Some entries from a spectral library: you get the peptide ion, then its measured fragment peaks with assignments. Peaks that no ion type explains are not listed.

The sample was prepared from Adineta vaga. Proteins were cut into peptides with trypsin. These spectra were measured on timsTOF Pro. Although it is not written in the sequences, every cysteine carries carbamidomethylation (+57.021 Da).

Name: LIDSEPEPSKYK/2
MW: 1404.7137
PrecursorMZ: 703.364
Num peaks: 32
292.166 3 y2-H2O
310.178 3 y2
313.190 11 internal PSK
316.151 3 internal IDS
342.201 13 b3
411.225 5 b4-H2O
424.731 5 y7 2+
429.237 11 b4
438.273 3 y3
445.197 7 internal IDSE
476.253 3 internal PSKY
525.303 3 y4
530.286 7 a5
532.765 4 y9 2+
539.285 9 internal PEPSK
540.266 5 b5-H2O
558.279 8 b5
581.277 3 y10-H2O 2+
590.280 9 y10 2+
604.352 3 y5-H2O
622.358 53 y5
646.821 8 y11 2+
647.326 8 y11 2+ isotope
751.398 9 y6
830.440 7 y7-H2O
848.452 100 y7
959.481 3 y8-H2O
977.497 9 y8
1064.526 20 y9
1179.549 40 y10
1259.618 2 b11
1292.626 4 y11
Confidence in the match: confident, 99%

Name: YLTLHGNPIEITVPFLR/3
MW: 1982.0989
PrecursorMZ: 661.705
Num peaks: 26
261.158 4 internal FL
271.176 3 y2-NH3
435.276 8 y3
448.735 17 b8 2+
491.280 20 b4
505.278 5 b9 2+
515.302 6 y4-NH3
532.326 100 y4
569.800 12 b10 2+
600.354 4 a5
628.345 4 b5
631.393 22 y5
667.865 3 b12-H2O 2+
668.355 7 b12-NH3 2+
676.864 7 b12 2+
685.366 3 b6
732.442 64 y6
771.418 4 a7
799.407 75 b7
845.524 42 y7
896.464 5 b8
956.556 11 y8-H2O
974.564 67 y8
992.520 3 b9-NH3
1009.547 16 b9
1138.595 15 b10
Confidence in the match: confident, 99%

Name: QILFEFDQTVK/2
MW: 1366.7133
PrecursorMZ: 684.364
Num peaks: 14
338.205 11 b3-NH3
347.229 19 y3
498.739 10 y8-NH3 2+
572.303 11 y5-H2O
590.319 27 y5
613.333 22 b5-H2O
631.348 14 b5
675.359 55 prec-H2O 2+
675.862 62 prec-H2O 2+ isotope
737.380 59 y6
848.411 17 y7-H2O
866.426 100 y7
1013.495 86 y8
1126.576 84 y9
Confidence in the match: confident, 99%

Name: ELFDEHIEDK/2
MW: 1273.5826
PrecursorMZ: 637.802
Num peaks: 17
215.139 27 a2
373.170 21 y3-H2O
391.184 28 y3
495.218 22 internal DEHI
504.268 24 y4
516.739 55 y8 2+
573.281 26 y9 2+
628.793 100 prec-H2O 2+
641.326 41 y5
753.321 26 b6-H2O
770.368 49 y6
771.331 23 b6
866.406 12 b7-H2O
884.418 11 b7
885.393 86 y7
1014.458 18 y8-H2O
1032.461 95 y8
Confidence in the match: confident, 99%

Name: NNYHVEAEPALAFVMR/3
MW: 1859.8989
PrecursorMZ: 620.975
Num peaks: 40
289.133 2 y2-NH3
306.159 3 y2
353.220 3 internal PALA
379.167 3 b6 2+
388.199 3 y3-NH3
392.156 2 b3
405.228 14 y3
414.688 2 b7 2+
437.214 3 internal HVEA
452.758 12 y8 2+
470.694 2 b8-NH3 2+
479.207 5 b8 2+
500.286 2 internal PALAF
501.222 6 a4
512.191 2 b4-NH3
519.221 4 b9-NH3 2+
527.734 9 b9 2+
529.219 25 b4
552.297 54 y4
563.248 4 b10 2+
563.753 6 b10 2+ isotope
611.257 2 b5-NH3
623.334 100 y5
628.284 22 b5
719.395 2 y6-NH3
736.418 63 y6
740.298 3 b6-NH3
757.327 23 b6
800.371 4 a7
807.454 31 y7
811.335 5 b7-NH3
828.366 30 b7
904.509 37 y8
929.416 4 a8
939.393 3 b8-H2O
940.386 5 b8-NH3
941.388 5 b8-NH3 isotope
957.406 58 b8
1054.456 3 b9
1125.496 18 b10
Confidence in the match: confident, 99%

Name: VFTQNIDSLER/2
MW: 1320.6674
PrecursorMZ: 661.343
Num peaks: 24
219.150 17 a2
247.143 12 b2
344.158 9 internal TQN
348.191 8 b3
478.744 19 y8-H2O 2+
487.754 7 y8 2+
491.227 6 internal FTQN
504.280 35 y4
529.763 11 y9-NH3 2+
538.272 13 y9 2+
573.265 5 b5-NH3
602.802 14 y10-H2O 2+
611.809 5 y10 2+
619.304 82 y5
652.337 16 prec-H2O 2+
703.381 6 b6
732.389 52 y6
829.408 10 y7-NH3
846.432 100 y7
957.467 16 y8-NH3
974.489 46 y8
1057.530 8 y9-H2O
1058.521 8 y9-NH3
1075.536 56 y9
Confidence in the match: confident, 99%